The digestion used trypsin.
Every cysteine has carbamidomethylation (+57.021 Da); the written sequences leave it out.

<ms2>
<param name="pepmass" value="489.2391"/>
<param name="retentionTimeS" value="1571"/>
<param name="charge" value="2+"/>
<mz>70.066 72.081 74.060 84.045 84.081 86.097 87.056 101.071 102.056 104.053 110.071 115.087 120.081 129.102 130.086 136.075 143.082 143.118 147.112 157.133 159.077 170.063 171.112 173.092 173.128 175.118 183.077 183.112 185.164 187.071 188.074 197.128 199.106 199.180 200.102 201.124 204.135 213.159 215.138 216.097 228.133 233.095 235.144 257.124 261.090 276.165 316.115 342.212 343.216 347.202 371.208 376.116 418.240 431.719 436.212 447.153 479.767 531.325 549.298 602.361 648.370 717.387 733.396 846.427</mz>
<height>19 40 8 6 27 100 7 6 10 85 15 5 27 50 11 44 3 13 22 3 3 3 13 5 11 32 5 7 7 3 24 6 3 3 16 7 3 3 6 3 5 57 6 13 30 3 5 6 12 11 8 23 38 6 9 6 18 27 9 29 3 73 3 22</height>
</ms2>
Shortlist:
1) MEDALAATR (confidence 99%)
PTMs: none | Calculated mass: 976.4648 Da | Mass error: -1.2 ppm
Labelled peaks: imm(T) 74.060; imm(E-H2O) 84.045; imm(L/I) 86.097; imm(E) 102.056; imm(M) 104.053; int(AA-CO) 115.087; int(AA) 143.082; int(DA-CO) 159.077; int(AT) 173.092; y1 175.118; int(DA) 187.071; a2 233.095; b2 261.090; y2 276.165; int(EDA) 316.115; y3 347.202; b3 376.116; y4 418.240; b4 447.153; y5 531.325; y6 602.361; y7 717.387; y8 846.427